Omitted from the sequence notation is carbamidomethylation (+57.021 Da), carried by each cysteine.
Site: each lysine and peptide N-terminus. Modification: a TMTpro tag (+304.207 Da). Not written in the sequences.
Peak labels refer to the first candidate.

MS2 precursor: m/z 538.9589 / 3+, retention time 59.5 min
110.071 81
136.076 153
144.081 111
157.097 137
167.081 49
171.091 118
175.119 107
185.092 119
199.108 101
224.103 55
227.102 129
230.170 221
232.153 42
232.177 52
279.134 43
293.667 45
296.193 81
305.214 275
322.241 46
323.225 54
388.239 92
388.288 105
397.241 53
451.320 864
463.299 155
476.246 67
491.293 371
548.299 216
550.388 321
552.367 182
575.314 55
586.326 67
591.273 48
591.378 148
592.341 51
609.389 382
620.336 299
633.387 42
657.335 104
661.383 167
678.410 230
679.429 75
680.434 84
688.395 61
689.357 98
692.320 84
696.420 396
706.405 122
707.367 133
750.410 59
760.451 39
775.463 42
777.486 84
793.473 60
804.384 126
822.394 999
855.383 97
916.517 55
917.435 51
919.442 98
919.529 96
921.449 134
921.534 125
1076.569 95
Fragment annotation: 451.32: y_1 | 552.37: y_2 | 609.39: y_3 | 696.42: y_4 | 793.47: y_5 | 397.24: y_5 2+ | 491.29: b_1 | 620.34: b_2 | 707.37: b_3 | 822.39: b_4 | 919.44: b_5 | 591.38: y_3-H2O | 296.19: y_3-H2O 2+ | 678.41: y_4-H2O | 775.46: y_5-H2O | 388.24: y_5-H2O 2+ | 689.36: b_3-H2O | 804.38: b_4-H2O | 463.30: a_1 | 592.34: a_2 | 157.10: int(PS-CO) | 167.08: int(PS-H2O) | 185.09: int(PS) | 305.21: intact tag
Best candidate: WESDPSGTK
Est. probability: 99%
PTMs: only the fixed ones
Share of listed intensity explained: 59%
Protein match: Amyloid-beta precursor protein (App, P12023)
Protein positions: 52-60
Taxon: Mus musculus
Observed mass: 1613.855 Da
Likely also present: GGELVYTDTEAR, 3+, precursor 538.95. Ions: 175.12: y_1 | 476.25: y_4 | 548.30: b_3 | 591.27: y_5 | 661.38: b_4 | 692.32: y_6 | 760.45: b_5 | 855.38: y_7

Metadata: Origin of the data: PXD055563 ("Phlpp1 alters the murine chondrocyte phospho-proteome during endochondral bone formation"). The sample analysed here came from Mus musculus. Experimental condition: material: chondrocytes; extract: total protein (unenriched); fraction: 02. Proteolysis: trypsin. The instrument used was Orbitrap Fusion Lumos.